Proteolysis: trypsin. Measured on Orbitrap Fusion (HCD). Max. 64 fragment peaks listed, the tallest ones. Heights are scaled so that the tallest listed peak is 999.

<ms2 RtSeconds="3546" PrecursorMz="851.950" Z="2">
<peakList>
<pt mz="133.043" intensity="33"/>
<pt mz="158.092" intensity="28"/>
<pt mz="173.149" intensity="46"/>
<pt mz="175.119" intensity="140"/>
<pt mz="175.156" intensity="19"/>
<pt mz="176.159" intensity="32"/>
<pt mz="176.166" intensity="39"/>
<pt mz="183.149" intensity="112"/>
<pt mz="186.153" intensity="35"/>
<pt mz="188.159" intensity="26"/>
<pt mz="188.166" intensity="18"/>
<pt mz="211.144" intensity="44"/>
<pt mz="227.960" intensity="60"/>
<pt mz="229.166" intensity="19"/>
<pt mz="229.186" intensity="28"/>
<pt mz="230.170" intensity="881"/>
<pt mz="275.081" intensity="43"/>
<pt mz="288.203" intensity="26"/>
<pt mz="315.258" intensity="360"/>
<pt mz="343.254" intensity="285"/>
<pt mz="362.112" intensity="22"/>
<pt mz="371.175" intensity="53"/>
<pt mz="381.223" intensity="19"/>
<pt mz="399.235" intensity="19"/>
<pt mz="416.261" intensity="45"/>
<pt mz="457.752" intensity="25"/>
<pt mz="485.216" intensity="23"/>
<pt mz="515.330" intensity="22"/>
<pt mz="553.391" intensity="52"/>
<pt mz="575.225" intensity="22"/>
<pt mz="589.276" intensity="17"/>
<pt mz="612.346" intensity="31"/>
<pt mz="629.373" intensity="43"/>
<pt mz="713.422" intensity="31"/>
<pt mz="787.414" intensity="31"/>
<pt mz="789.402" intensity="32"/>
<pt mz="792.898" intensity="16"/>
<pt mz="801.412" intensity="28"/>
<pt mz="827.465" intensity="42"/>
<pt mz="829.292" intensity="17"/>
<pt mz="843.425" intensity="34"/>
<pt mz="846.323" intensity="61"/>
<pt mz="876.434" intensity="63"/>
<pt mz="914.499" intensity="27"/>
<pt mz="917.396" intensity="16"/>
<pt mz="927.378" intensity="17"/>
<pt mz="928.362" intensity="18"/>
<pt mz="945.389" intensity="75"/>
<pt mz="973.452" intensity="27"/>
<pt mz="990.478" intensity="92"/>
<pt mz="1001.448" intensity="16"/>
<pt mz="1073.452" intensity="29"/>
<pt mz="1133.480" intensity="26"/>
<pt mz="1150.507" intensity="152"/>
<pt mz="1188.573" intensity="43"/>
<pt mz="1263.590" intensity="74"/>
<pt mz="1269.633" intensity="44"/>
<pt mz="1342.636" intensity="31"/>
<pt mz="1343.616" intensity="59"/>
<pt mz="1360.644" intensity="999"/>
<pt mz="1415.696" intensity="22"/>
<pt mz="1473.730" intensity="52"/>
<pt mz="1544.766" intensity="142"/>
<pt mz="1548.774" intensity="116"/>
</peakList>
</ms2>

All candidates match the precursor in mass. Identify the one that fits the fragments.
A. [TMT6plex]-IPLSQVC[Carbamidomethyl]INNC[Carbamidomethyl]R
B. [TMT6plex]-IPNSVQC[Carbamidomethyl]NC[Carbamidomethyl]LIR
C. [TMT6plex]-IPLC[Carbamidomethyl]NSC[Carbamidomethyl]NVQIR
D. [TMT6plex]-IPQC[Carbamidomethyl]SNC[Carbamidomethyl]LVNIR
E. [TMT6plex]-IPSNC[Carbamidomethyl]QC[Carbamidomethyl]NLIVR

C: [TMT6plex]-IPLC[Carbamidomethyl]NSC[Carbamidomethyl]NVQIR. Matched ions (b and y): 6 for A, 6 for B, 18 for C, 6 for D and 5 for E.

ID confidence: 0.99
Ions assigned: 133.043 C(cam) immonium, 158.092 y1-NH3+, 175.119 y1+, 183.149 int PL-CO, 211.144 int PL, 230.170 whole tag, 275.081 int C[Carbamidomethyl]N, 288.203 y2+, 315.258 a1+, 343.254 b1+, 362.112 int C[Carbamidomethyl]NS, 371.175 int PLC[Carbamidomethyl], 399.235 y3-NH3+, 416.261 y3+, 485.216 int PLC[Carbamidomethyl]N, 515.330 y4+, 553.391 b3+, 612.346 y5-NH3+, 629.373 y5+, 713.422 b4+, 789.402 y6+, 827.465 b5+, 876.434 y7+, 914.499 b6+, 973.452 y8-NH3+, 990.478 y8+, 1133.480 y9-NH3+, 1150.507 y9+, 1188.573 b8+, 1263.590 y10+, 1269.633 b9-H2O+, 1342.636 y11-H2O+, 1343.616 y11-NH3+, 1360.644 y11+, 1415.696 b10+